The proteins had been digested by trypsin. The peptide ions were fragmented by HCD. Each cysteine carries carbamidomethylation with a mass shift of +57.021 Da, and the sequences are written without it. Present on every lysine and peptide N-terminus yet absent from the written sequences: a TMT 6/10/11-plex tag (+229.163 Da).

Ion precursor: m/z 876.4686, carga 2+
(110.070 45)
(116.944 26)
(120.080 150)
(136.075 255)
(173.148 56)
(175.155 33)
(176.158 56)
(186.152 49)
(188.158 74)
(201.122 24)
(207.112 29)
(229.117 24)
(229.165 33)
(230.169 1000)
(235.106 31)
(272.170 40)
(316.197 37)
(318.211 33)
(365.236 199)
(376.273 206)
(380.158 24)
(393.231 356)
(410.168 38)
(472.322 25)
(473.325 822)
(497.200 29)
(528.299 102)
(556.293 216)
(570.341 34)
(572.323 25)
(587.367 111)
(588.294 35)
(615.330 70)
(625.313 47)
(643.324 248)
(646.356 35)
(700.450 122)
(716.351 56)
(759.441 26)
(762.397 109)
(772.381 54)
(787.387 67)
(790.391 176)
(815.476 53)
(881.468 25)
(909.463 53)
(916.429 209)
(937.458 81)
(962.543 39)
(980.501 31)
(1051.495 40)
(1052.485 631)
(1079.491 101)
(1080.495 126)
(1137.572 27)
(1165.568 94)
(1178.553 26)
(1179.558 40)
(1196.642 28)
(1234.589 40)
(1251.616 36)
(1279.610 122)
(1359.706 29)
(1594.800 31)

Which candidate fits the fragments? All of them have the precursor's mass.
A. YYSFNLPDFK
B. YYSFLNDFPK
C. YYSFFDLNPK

C, that is, YYSFFDLNPK.

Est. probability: 99%
Peaks accounted for: F immonium at 120.08; Y immonium at 136.08; internal-DL-CO at 201.12; internal-SF-CO at 207.11; internal-DL at 229.12; intact tag at 230.17; internal-SF at 235.11; a1 at 365.24; y1 at 376.27; b1 at 393.23; internal-FFD at 410.17; y2 at 473.33; internal-SFFD at 497.20; a2 at 528.30; b2 at 556.29; y3-NH3 at 570.34; y3 at 587.37; a3 at 615.33; b3-H2O at 625.31; b3 at 643.32; y4 at 700.45; a4 at 762.40; b4-H2O at 772.38; b4 at 790.39; y5 at 815.48; a5 at 909.46; b5 at 937.46; y6 at 962.54; b6 at 1052.49; a7 at 1137.57; b7 at 1165.57; y8 at 1196.64; a8 at 1251.62; b8 at 1279.61; y9 at 1359.71